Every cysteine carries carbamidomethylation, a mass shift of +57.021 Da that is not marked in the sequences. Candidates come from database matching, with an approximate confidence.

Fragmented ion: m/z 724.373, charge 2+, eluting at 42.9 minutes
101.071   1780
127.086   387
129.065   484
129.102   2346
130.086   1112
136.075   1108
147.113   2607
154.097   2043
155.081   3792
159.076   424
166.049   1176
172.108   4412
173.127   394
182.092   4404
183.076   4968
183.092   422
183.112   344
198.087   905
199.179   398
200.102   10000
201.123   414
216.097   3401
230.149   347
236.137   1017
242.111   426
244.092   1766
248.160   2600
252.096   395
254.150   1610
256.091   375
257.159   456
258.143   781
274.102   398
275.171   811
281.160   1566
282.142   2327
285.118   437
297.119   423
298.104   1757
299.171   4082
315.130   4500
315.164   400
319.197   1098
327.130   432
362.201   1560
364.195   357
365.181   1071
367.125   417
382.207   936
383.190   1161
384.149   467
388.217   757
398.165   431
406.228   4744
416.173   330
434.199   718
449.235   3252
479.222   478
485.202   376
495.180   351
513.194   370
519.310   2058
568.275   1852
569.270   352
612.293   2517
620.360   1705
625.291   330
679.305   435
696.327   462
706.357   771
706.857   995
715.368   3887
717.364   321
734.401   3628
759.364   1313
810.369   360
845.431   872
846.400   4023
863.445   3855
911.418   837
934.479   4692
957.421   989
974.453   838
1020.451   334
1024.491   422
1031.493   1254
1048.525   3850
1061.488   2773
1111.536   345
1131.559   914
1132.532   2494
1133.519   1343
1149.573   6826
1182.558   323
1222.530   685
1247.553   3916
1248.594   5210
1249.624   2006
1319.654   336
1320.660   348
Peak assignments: 101.071: a1 | 129.102: y1-H2O | 130.086: y1-NH3 | 147.113: y1 | 159.076: internal-SA | 172.108: a2 | 173.127: internal-VT-CO | 182.092: b2-H2O | 183.076: b2-NH3 | 183.112: internal-VT-H2O | 198.087: internal-TN-H2O | 200.102: b2 | 201.123: internal-VT | 216.097: internal-TN | 230.149: y2-H2O | 244.092: internal-EN | 248.160: y2 | 281.160: b3-H2O | 282.142: b3-NH3 | 299.171: b3 | 315.164: internal-VTN | 319.197: y3 | 382.207: b4-H2O | 383.190: b4-NH3 | 388.217: y4-H2O | 406.228: y4 | 416.173: internal-TNAE | 519.310: y5 | 568.275: b6-NH3 | 620.360: y6 | 696.327: b7-H2O | 715.368: prec-H2O^2 | 734.401: y7 | 810.369: b8-H2O | 845.431: y8-H2O | 863.445: y8 | 911.418: b9-H2O | 934.479: y9 | 1031.493: y10-NH3 | 1048.525: y10 | 1111.536: b11-H2O | 1131.559: y11-H2O | 1149.573: y11
Putative peptide: QAVTNAENTLSATK
Confidence: very high
Calculated monoisotopic mass: 1446.7314 Da
Backbone bonds with an ion: 12 of 13
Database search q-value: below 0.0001
Species: Mytilus edulis
Likely co-fragmented peptide: AQDASQSFYSSQK, charge 2, m/z 723.83; its peaks: 275.171: y2 | 315.130: b3 | 362.201: y3 | 449.235: y4 | 612.293: y5 | 759.364: y6 | 846.400: y7 | 974.453: y8 | 1061.488: y9 | 1247.553: y11

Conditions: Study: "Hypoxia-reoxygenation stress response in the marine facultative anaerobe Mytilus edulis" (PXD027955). Sample origin: Mytilus edulis. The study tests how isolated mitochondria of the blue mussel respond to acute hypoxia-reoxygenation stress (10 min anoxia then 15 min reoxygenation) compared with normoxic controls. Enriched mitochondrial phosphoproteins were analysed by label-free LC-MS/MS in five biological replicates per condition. Conditions of this sample: material: digestive gland mitochondria; extract: phosphoprotein enrichment; treatment: hypoxia-reoxygenation (10 min anoxia, 15 min reoxygenation). Digest: trypsin. The instrument in this experiment was Q Exactive.